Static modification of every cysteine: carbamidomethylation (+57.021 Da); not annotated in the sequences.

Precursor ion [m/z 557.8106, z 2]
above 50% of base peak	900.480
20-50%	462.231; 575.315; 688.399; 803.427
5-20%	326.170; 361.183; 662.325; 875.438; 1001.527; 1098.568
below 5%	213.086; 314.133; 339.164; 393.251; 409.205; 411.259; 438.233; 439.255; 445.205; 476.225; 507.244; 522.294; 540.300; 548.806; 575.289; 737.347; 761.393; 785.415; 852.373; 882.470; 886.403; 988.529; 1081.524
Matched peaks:
  361.183 y3 +GER
  462.231 y4 +T
  575.315 y5 +L
  688.399 y6 +L
  803.427 y7 +D
  900.480 y8 +P
  1001.527 y9 +T
  540.300 b5
  445.205 y4-17
  785.415 y7-18
  882.470 y8-18
  409.205 b4-18
  522.294 b5-18
  548.806 precursor-18^2
  213.086 int PD
  314.133 int TPD
  326.170 int PDL
  439.255 int PDLL
Rank 1: LTPDLLTGER (secure)
Elemental formula: C48H83N13O17; Error: +3.3 ppm; Bond coverage: 7 of 9; Measured neutral mass: 1113.607 Da
Another precursor seems to contribute: QINVSVWDR [z=2] - y3 476.225, y5 662.325, y6 761.393, y7 875.438

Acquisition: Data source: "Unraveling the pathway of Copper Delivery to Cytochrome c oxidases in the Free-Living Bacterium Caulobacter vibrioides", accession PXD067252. Organism(s): Caulobacter vibrioides NA1000. Conditions of this sample: strain: NA1000; material: whole cells. Digestion: trypsin. Spectra from timsTOF Pro.